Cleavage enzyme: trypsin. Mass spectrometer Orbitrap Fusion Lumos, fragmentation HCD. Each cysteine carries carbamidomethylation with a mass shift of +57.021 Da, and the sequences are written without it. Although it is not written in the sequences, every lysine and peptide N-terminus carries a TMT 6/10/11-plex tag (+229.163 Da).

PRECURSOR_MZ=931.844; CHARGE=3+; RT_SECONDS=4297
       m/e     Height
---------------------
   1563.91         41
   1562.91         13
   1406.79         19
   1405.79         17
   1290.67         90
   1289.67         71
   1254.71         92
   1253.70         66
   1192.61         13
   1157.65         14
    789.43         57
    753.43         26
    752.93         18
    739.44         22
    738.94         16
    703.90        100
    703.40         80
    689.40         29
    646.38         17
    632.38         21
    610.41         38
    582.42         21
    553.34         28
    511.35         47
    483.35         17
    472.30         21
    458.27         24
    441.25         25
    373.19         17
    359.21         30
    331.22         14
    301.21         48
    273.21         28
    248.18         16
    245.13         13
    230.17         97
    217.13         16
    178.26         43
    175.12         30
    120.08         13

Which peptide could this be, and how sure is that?
ELFKEWNVPFQQPSFPSVR (confidence 0.99)

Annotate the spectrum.
175.12,y1
458.27,y4
789.43,y7
1192.61,y10
1289.67,y11
359.21,b1
472.30,b2
553.34,b5++
646.38,b6++
1405.79,b7
703.40,b7++
752.93,b8++
441.25,y4-NH3
331.22,a1
373.19,internal PFQ
120.08,Imm-F
230.17,cleaved tag
703.90,b7++ isotope
753.43,b8++ isotope
1290.67,y11 isotope
1406.79,b7 isotope